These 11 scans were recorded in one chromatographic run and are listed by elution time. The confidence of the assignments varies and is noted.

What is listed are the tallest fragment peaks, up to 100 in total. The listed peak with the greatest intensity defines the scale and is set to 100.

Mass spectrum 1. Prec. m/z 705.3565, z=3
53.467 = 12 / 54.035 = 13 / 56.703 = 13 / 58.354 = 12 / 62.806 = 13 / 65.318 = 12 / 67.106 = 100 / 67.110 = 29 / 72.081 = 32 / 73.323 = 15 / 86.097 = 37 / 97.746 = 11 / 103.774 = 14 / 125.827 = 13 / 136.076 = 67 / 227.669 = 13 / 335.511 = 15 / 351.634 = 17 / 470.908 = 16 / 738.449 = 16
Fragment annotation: no ion series assigned
Best hit: no reliable match

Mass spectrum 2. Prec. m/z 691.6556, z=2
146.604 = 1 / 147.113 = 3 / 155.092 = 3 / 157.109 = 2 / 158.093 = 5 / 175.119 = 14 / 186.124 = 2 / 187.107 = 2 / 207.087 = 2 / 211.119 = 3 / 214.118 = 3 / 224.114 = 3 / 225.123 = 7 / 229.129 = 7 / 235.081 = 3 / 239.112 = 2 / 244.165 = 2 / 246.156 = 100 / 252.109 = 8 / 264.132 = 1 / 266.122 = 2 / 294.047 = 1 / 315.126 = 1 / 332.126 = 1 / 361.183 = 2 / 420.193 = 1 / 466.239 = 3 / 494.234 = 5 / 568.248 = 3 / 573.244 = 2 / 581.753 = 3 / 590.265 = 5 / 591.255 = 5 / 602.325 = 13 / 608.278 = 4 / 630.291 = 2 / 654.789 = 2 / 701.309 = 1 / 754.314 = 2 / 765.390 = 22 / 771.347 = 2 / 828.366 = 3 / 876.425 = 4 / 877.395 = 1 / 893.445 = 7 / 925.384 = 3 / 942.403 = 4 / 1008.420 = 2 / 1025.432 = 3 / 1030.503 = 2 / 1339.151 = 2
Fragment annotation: no ion series assigned
Best hit: no reliable match

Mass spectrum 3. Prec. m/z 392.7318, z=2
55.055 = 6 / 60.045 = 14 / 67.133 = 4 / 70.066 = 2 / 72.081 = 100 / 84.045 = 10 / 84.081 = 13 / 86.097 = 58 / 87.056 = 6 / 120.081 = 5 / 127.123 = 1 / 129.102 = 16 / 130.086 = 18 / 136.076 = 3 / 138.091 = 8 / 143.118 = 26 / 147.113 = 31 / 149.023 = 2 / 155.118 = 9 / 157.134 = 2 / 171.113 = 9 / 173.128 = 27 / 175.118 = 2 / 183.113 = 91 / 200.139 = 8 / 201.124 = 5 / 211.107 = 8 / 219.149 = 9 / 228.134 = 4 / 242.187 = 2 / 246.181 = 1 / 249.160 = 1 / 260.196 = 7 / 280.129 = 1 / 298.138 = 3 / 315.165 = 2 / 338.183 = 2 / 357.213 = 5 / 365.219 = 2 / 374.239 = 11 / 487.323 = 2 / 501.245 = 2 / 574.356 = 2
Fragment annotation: y1+ +K = 147.113, y2+ +V = 246.181, y3+ +Q = 374.239, y5+ +LS = 574.356, b2+ +[Gln->pyro-Glu]-QV = 211.107, y1-H2O+ = 129.102, y1-NH3+ = 130.086, y3-NH3+ = 357.213, a1+ = 84.045, a2+ = 183.113, internal-LS-CO = 173.128, internal-QV-CO = 200.139, internal-LS = 201.124, internal-QV = 228.134, internal-SQV = 315.165, immonium S = 60.045, immonium V = 72.081, immonium K-NH3 = 84.081, immonium L/I = 86.097
Best hit: [Gln->pyro-Glu]-QVLSQVK (confidence 45%)

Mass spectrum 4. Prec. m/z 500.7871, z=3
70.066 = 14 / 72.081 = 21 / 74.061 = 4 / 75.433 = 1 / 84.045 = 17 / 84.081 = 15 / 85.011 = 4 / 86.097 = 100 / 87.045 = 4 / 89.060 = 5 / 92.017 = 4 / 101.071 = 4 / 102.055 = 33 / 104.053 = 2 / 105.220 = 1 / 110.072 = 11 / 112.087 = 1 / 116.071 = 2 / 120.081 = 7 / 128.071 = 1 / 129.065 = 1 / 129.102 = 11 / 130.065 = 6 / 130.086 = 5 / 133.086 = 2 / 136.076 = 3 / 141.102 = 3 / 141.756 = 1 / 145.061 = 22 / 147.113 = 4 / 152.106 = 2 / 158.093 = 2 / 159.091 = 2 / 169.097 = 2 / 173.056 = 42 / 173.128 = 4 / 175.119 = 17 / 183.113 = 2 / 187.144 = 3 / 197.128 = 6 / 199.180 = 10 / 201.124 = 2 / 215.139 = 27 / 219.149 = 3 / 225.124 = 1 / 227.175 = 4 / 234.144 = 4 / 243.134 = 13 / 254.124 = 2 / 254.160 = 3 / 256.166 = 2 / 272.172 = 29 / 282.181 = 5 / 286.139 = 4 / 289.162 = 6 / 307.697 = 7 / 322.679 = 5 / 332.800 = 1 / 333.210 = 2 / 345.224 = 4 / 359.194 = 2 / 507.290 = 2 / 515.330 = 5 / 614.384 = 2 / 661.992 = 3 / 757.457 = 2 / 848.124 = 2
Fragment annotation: no ion series assigned
Best hit: unknown

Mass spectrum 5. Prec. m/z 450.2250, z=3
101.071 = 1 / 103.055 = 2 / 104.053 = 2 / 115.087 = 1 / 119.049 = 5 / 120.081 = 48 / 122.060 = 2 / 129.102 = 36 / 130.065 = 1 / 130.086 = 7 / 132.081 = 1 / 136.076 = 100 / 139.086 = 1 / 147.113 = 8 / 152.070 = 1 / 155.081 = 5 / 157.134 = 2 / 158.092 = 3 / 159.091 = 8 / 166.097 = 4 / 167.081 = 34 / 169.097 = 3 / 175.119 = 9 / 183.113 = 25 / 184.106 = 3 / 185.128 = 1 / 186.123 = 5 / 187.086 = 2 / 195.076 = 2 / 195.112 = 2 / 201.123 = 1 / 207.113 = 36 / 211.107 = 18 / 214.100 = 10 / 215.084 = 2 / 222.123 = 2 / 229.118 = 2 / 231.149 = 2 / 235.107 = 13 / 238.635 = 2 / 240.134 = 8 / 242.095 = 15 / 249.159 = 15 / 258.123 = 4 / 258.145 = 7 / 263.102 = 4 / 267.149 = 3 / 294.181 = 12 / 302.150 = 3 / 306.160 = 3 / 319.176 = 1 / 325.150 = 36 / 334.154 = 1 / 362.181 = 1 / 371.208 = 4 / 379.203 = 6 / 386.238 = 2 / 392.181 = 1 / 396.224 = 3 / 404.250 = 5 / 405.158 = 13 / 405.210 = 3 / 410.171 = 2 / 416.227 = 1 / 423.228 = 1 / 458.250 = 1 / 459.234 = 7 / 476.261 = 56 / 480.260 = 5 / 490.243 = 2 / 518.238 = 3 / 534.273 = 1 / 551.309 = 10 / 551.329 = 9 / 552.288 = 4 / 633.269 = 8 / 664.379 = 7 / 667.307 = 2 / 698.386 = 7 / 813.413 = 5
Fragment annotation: y1+ +K = 147.113, y3+ +KE = 404.250, y5+ +FF = 698.386, y6+ +D = 813.413, y1-H2O+ = 129.102, y1-NH3+ = 130.086, y2-H2O+ = 258.145, y3-H2O+ = 386.238, b2-H2O+ = 242.095, b3-H2O+ = 405.158, b4-H2O+ = 518.238, b5-H2O+ = 633.269, a1+ = 101.071, internal-YLD = 392.181, internal-FKE = 405.210, internal-DFF = 410.171, immonium M = 104.053, immonium F = 120.081, immonium Y = 136.076
Best hit: QMYLDFFKEK (confidence 95%)

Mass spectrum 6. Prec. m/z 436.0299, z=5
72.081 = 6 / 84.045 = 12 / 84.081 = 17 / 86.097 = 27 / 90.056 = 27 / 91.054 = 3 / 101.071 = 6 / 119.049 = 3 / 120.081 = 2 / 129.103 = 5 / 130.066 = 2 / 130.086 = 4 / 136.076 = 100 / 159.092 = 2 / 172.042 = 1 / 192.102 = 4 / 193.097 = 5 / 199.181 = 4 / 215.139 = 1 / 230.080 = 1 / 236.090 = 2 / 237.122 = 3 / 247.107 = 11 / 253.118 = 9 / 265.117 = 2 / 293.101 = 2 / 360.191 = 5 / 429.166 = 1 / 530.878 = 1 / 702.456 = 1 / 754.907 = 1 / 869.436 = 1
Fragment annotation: no ion series assigned
Best hit: unassigned

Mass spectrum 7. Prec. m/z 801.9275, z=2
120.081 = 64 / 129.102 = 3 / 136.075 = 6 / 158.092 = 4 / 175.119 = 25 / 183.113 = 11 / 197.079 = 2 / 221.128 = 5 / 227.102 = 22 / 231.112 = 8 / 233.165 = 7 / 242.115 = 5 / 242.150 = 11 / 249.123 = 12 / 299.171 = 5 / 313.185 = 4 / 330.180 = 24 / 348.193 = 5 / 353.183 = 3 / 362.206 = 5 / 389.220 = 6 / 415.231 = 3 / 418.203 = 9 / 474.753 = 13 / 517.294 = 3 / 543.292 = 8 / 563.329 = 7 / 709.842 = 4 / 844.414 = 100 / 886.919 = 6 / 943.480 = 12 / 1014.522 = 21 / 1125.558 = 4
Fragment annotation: y1+ +R = 175.119, y3+ +NE = 418.203, y7+ = 844.414, y8+ +V = 943.480, y9+ +A = 1014.522, b3+ +VTF = 348.193, y1-NH3+ = 158.092, y10-NH3+ = 1125.558, b2-H2O+ = 183.113, b3-H2O+ = 330.180, internal-TF-CO = 221.128, internal-TF-H2O = 231.112, internal-LQ = 242.150, internal-TF = 249.123, internal-QAV = 299.171, internal-LQA = 313.185, internal-TFL = 362.206, internal-FLQ = 389.220, immonium F = 120.081
Best hit: VTFLQAVPISENER (confidence 90%)

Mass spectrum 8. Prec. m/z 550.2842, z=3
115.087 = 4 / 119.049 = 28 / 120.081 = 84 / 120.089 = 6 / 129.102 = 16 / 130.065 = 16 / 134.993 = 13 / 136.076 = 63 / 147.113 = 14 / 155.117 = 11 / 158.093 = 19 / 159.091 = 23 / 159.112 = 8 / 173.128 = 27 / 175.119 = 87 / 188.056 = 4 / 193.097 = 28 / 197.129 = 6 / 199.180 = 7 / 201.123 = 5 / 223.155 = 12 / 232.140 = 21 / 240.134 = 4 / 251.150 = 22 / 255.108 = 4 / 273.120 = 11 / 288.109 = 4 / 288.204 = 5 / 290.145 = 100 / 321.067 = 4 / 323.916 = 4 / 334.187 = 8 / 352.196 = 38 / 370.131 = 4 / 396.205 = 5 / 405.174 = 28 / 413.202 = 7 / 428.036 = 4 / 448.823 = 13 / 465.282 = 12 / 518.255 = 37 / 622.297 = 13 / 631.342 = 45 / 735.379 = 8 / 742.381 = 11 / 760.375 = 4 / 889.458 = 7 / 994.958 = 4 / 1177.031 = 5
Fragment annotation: y1+ +R = 175.119, y2+ +D = 290.145, y3+ +D = 405.174, y4+ +L = 518.255, y5+ +L = 631.342, y6+ +E = 760.375, b3+ +TIH = 352.196, b4+ +I = 465.282, b6+ +YN = 742.381, b7+ +F = 889.458, y1-NH3+ = 158.093, y2-NH3+ = 273.120, b2-H2O+ = 197.129, b3-H2O+ = 334.187, internal-IH-CO = 223.155, internal-IH = 251.150, immonium F = 120.081, immonium Y = 136.076
Best hit: TIHIYNFELLDDR (confidence 99%)

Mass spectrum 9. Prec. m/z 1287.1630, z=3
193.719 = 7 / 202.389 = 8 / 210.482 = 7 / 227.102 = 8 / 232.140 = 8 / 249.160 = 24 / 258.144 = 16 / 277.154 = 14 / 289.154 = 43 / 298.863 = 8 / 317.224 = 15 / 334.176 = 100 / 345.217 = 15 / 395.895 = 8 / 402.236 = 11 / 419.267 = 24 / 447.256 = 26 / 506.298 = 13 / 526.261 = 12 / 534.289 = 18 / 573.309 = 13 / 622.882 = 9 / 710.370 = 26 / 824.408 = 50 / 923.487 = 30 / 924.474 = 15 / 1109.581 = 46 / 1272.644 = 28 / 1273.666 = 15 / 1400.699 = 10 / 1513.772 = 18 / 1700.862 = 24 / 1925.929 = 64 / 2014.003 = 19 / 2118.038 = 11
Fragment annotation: no ion series assigned
Best hit: not identified

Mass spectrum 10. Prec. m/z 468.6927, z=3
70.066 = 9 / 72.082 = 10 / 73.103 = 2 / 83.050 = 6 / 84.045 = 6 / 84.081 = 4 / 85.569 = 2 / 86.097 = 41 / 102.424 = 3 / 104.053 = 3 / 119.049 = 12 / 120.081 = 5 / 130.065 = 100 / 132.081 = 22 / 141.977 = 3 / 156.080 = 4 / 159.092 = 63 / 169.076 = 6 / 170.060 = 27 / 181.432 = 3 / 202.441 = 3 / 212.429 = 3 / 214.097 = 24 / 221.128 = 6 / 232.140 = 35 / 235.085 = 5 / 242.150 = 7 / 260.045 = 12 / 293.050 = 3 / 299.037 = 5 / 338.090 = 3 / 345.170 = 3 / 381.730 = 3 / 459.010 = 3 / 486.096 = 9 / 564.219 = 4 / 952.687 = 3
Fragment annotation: no ion series assigned
Best hit: unidentified

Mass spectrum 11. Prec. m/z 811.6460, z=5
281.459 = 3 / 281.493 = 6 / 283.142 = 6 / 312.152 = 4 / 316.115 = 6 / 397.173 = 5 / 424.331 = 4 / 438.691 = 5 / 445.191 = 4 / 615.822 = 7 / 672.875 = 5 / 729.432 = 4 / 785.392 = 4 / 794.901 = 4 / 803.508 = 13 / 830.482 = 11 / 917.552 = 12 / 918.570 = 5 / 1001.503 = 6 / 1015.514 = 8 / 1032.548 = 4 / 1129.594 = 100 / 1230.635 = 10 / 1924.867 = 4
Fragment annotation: no ion series assigned
Best hit: unassigned

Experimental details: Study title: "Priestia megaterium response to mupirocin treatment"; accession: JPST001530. Species sampled: Priestia megaterium NBRC 15308 = ATCC 14581. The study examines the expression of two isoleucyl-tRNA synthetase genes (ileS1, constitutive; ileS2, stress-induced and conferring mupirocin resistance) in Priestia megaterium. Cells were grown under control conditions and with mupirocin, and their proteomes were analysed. Protease: trypsin. The measurements were made on Q Exactive.